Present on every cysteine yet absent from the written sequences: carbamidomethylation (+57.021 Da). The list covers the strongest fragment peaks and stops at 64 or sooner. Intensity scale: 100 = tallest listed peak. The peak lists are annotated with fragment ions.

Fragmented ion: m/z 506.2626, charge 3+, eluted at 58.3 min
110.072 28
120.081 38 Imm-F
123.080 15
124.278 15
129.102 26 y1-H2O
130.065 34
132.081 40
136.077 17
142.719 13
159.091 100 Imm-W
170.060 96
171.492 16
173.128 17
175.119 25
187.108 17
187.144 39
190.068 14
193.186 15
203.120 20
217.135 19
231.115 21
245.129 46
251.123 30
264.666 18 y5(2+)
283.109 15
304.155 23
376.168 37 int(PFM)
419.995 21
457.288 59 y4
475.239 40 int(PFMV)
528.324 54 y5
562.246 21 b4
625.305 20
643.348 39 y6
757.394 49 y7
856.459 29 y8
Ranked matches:
1. WPFMVVNDAGRPK (99%)
Modified residues: none
Molecular formula: C70H105N19O17S
Calculated mass: 1515.7657 Da
Explained intensity: 45%
Cleavages seen: 6 of 12
Observed mass: 1515.766 Da

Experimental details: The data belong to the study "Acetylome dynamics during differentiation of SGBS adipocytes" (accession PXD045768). In terms of species, the sample is from Homo sapiens. Sample details: strain: SGBS; material: differentiating adipocytes (cells); treatment: adipogenic differentiation; extract: acetyl-lysine immunoaffinity enriched peptides. For digestion, trypsin was used. Instrument for these spectra: Q Exactive HF.